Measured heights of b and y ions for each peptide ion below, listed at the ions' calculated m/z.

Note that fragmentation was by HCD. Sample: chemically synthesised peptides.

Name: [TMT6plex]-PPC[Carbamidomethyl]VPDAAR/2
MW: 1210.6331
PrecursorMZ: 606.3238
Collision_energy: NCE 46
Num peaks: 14
175.119 80 y1
246.156 7 y2
317.193 100 y3
327.223 7 b1
424.276 1 b2
432.220 3 y4
529.273 23 y5
584.306 38 b3
628.341 7 y6
683.375 18 b4
788.372 5 y7
885.425 22 y8
895.455 16 b6
966.492 3 b7

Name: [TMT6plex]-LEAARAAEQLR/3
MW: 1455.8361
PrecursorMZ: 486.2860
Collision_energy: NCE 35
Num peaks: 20
175.119 95 y1
288.203 9 y2
308.674 3 y5++
343.254 19 b1
385.740 40 b5++
416.262 36 y3
421.258 5 b6++
422.243 4 y7++
456.777 21 b7++
472.297 67 b2
493.281 69 y9++
521.298 73 b8++
543.334 54 b3
545.304 29 y4
557.802 18 y10++
585.327 100 b9++
614.371 35 b4
616.341 44 y5
641.869 39 b10++
687.378 51 y6

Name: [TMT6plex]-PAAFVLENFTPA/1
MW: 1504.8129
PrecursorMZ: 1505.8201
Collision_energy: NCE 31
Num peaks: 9
398.260 22 b2
469.297 45 b3
616.366 79 b4
715.434 100 b5
828.518 66 b6
957.561 60 b7
1071.604 53 b8
1218.672 38 b9
1319.720 34 b10

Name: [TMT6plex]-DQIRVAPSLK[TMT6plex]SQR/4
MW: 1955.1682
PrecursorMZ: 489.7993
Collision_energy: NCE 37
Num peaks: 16
175.119 85 y1
345.197 54 b1
348.884 8 y7+++
371.724 31 b4++
456.777 15 b6++
473.256 38 b2
474.295 8 y6++
522.822 100 y7++
522.996 62 b10+++
538.000 77 y12+++
548.819 23 b8++
552.007 31 b11+++
558.340 46 y8++
586.340 8 b3
594.693 46 b12+++
607.875 38 y9++

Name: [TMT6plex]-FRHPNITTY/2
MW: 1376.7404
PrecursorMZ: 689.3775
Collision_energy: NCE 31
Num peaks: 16
182.081 15 y1
283.129 15 y2
377.239 6 b1
384.229 4 b4++
441.251 100 b5++
497.793 57 b6++
533.340 31 b2
548.317 71 b7++
598.841 47 b8++
670.399 28 b3
708.356 14 y6
845.415 5 y7
881.494 14 b5
994.578 7 b6
1001.516 9 y8
1095.626 6 b7

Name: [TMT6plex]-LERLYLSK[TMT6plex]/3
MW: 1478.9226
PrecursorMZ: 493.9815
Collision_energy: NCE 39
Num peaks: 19
314.703 32 b3++
343.254 22 b1
371.245 4 b4++
376.276 30 y1
452.776 9 b5++
463.308 100 y2
472.297 27 b2
504.824 11 y6++
509.318 5 b6++
552.834 6 b7++
569.345 8 y7++
576.392 52 y3
628.398 4 b3
739.455 29 y4
741.482 2 b4
852.539 14 y5
904.545 5 b5
1017.629 3 b6
1104.661 3 b7

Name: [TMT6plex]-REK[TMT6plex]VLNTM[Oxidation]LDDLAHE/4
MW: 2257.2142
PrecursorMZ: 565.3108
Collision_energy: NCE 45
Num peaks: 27
148.060 7 y1
193.639 2 b1++
258.161 3 b2++
285.119 100 y2
291.529 4 b3+++
324.552 6 b4+++
356.156 18 y3
362.246 6 b5+++
386.271 6 b1
400.261 25 b6+++
433.943 23 b7+++
436.790 6 b3++
469.241 5 y4
482.955 11 b8+++
486.324 13 b4++
515.314 5 b2
542.866 15 b5++
558.992 8 b10+++
584.267 4 y5
597.334 17 b11+++
599.887 48 b6++
650.411 26 b7++
699.294 7 y6
723.929 5 b8++
812.378 3 y7
837.984 3 b10++
895.498 7 b11++

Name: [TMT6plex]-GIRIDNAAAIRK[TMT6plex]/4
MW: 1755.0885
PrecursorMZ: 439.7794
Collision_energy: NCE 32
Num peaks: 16
278.692 17 b3++
358.753 7 y4++
376.276 31 y1
392.748 100 b5++
394.271 14 y5++
400.276 9 b2
429.790 17 y6++
449.769 11 b6++
460.947 7 b11+++
485.288 11 b7++
486.811 87 y7++
520.806 26 b8++
544.325 37 y8++
556.325 48 b9++
600.867 17 y9++
612.867 11 b10++

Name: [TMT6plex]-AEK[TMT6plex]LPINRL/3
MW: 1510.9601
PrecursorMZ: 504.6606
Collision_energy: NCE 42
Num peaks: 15
132.102 6 y1
288.203 6 y2
301.207 13 b1
394.258 66 b3++
402.246 12 y3
430.250 18 b2
450.800 100 b4++
515.330 4 y4
541.866 26 y7++
555.868 17 b6++
606.387 6 y8++
612.383 42 y5
612.889 24 b7++
725.467 9 y6
787.508 2 b3

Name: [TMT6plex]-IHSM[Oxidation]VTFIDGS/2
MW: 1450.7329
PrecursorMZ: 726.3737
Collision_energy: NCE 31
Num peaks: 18
163.071 3 y2
278.098 5 y3
343.254 5 b1
391.182 5 y4
407.228 58 b5++
457.752 100 b6++
480.313 16 b2
531.286 55 b7++
538.251 5 y5
567.345 8 b3
587.828 13 b8++
645.342 26 b9++
673.852 5 b10++
714.381 16 b4
813.449 21 b5
914.497 16 b6
1061.565 16 b7
1174.649 5 b8